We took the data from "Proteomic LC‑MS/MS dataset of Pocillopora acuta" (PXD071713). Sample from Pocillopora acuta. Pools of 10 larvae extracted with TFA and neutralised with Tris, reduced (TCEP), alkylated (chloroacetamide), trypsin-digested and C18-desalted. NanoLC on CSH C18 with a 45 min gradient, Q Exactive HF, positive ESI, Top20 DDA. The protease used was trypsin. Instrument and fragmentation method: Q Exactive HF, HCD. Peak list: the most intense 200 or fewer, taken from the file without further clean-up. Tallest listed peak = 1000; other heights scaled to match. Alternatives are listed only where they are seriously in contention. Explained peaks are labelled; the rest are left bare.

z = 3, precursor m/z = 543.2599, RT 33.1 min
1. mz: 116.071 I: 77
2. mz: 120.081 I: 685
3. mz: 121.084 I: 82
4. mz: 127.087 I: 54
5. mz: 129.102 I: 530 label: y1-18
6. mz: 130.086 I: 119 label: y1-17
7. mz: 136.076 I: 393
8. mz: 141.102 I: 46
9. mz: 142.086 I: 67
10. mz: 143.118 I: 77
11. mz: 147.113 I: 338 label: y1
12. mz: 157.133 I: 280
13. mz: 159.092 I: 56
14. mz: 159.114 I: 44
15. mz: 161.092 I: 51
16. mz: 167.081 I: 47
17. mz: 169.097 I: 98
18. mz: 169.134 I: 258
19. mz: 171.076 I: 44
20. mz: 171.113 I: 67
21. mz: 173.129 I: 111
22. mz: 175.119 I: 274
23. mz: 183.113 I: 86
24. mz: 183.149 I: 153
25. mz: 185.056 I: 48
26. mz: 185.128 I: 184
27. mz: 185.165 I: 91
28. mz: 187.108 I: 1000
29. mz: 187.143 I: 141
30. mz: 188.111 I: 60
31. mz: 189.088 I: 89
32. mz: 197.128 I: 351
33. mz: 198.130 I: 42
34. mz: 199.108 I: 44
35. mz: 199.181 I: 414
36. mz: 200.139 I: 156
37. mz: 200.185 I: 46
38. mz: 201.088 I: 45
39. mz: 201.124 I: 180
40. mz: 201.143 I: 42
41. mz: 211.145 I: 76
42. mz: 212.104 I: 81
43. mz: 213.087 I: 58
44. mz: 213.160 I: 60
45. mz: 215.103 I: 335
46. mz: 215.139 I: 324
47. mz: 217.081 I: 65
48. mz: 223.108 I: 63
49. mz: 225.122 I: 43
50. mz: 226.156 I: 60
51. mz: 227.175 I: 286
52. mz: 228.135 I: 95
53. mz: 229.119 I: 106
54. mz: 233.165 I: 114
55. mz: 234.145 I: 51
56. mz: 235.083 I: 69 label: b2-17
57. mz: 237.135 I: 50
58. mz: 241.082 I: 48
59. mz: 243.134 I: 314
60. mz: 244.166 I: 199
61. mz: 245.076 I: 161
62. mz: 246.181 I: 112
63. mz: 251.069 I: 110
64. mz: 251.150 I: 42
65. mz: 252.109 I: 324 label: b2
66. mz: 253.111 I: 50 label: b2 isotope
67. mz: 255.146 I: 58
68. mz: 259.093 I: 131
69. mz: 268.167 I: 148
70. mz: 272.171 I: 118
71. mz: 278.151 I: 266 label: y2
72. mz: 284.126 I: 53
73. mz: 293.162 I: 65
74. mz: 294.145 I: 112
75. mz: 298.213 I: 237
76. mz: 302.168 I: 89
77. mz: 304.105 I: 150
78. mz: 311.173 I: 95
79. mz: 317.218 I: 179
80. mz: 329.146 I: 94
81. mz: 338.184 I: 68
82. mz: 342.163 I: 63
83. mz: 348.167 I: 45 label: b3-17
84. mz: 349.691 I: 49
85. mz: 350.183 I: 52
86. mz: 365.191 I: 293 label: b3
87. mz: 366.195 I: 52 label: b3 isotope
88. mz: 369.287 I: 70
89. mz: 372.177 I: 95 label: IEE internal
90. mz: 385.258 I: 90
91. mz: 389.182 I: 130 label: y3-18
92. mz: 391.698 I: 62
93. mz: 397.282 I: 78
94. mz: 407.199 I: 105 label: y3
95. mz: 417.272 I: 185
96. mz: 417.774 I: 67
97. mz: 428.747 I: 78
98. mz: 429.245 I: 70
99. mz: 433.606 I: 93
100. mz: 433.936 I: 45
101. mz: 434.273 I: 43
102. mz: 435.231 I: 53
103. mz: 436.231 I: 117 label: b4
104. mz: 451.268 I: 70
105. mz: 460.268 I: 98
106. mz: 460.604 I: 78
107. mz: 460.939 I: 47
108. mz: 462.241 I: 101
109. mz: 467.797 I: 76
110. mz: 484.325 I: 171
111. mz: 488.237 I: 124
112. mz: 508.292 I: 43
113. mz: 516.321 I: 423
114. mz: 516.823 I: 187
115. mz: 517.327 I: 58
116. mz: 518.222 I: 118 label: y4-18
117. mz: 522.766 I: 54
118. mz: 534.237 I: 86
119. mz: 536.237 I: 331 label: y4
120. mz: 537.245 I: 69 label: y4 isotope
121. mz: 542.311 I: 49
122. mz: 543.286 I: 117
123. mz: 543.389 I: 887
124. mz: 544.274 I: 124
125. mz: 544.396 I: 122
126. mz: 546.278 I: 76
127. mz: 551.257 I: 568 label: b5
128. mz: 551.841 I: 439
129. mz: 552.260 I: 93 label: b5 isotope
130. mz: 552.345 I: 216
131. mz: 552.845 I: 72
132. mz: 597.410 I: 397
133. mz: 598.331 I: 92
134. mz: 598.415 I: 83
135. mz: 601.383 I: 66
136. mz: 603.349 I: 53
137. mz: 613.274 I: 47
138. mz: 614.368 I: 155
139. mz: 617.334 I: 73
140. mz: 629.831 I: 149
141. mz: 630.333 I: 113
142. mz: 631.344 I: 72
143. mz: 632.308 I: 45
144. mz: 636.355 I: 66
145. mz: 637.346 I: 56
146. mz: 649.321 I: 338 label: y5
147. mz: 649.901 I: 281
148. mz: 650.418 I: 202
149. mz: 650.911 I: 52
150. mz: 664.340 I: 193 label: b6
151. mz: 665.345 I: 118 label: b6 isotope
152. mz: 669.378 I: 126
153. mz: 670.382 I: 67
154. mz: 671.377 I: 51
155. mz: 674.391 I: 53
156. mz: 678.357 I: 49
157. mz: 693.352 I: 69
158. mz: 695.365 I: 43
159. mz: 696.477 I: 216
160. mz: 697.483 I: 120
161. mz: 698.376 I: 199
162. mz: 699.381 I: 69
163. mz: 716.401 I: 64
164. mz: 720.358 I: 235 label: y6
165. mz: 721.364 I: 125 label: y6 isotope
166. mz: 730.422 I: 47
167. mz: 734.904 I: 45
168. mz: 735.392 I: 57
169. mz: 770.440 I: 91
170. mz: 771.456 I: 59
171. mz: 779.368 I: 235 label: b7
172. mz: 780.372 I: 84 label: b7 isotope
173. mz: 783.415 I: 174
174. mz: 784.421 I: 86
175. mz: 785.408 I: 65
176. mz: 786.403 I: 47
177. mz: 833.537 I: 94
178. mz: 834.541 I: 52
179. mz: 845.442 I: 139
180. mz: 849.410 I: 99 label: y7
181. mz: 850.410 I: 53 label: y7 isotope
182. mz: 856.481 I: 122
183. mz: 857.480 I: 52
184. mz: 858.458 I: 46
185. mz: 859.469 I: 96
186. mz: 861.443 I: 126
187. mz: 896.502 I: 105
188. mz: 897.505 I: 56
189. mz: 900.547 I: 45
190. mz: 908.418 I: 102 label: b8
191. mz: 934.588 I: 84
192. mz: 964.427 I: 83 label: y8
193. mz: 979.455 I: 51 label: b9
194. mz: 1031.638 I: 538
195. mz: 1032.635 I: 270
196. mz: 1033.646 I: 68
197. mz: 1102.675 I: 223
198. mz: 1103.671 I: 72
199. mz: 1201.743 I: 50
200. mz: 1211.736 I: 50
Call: NHIADIDEAIEEMK
How sure: very high
PTMs: none | Elemental formula: C68H110N18O26S | Error: +1.2 ppm | Matched intensity: 20% | Precursor neutral mass: 1626.758 Da | Order not fixed by the main ion series: N1-H2